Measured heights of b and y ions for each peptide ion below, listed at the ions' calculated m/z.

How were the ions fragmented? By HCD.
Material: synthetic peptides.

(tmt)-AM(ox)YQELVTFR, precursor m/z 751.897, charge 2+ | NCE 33
175.119 999 y1
301.207 599 b1
635.388 400 y5
868.407 200 b5

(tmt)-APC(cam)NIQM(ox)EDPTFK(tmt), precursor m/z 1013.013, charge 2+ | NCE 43
301.207 999 b1
376.276 619 y1
398.260 60 b2
523.344 370 y2
558.291 100 b3
624.392 110 y3
672.334 330 b4
721.445 919 y4
785.418 110 b5
836.472 40 y5
913.476 70 b6
965.514 20 y6
1240.608 30 y8

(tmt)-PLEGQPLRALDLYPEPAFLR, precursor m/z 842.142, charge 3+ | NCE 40
175.119 649 y1
288.203 90 y2
302.184 10 y5++
327.223 20 b1
415.232 20 y7++
435.271 70 y3
440.307 170 b2
506.309 30 y4
560.837 120 b8++
569.350 260 b3
596.356 40 b9++
603.361 999 y5
626.371 160 b4
652.898 40 b10++
710.411 749 b11++
732.404 50 y6
754.430 619 b5
766.954 230 b12++
829.457 460 y7
848.485 230 b13++
851.482 110 b6
885.999 40 y15++
897.012 30 b14++
961.533 160 b15++
964.567 90 b7
978.539 100 y17++
992.520 210 y8
1043.060 30 y18++
1045.578 40 b17++
1099.602 40 y19++
1105.604 639 y9
1120.668 30 b8
1175.654 120 b19++
1220.631 120 y10
1333.715 60 y11
1404.752 120 y12
1419.816 50 b11
1695.963 20 b13

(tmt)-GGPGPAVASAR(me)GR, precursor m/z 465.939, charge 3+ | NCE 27
175.119 90 y1
316.185 160 y6++
344.213 90 b2
365.720 140 y7++
498.287 999 b4
526.802 140 y11++
555.312 200 y12++
560.326 220 y5
611.349 300 b12++
631.363 240 y6
666.377 729 b6
730.432 100 y7
765.446 100 b7